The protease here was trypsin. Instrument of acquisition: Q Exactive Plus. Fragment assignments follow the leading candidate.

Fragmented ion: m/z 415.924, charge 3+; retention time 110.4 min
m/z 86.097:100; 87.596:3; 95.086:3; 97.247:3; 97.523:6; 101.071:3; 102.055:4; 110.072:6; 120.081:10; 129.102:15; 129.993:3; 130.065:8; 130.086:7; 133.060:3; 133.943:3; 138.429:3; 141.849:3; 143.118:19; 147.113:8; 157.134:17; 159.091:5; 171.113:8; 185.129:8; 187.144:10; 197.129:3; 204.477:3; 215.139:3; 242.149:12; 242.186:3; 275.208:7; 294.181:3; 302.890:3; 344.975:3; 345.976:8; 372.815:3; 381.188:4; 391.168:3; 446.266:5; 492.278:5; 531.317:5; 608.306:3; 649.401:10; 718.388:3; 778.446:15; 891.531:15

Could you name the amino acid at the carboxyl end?
K, lysine.

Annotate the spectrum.
y1	147.113
y2	275.208
y5	649.401
y6	778.446
y7	891.531
y7^2	446.266
y9^2	531.317
b2	185.129
b3	242.149
y1-H2O	129.102
y1-NH3	130.086
a2	157.134
int GL-CO	143.118
int GL	171.113
int IK	242.186
imm L/I	86.097
imm E	102.055
imm F	120.081

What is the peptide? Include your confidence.
- LAGLLENFIKK (99%)

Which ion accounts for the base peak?
m/z 86.097: imm L/I, the immonium ion of leucine or isoleucine.

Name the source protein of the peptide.
Probable eukaryotic translation initiation factor 5-1 (At1g36730, Q9C8F1), residues 87 to 97; the same sequence is also encoded elsewhere (other genes: 4).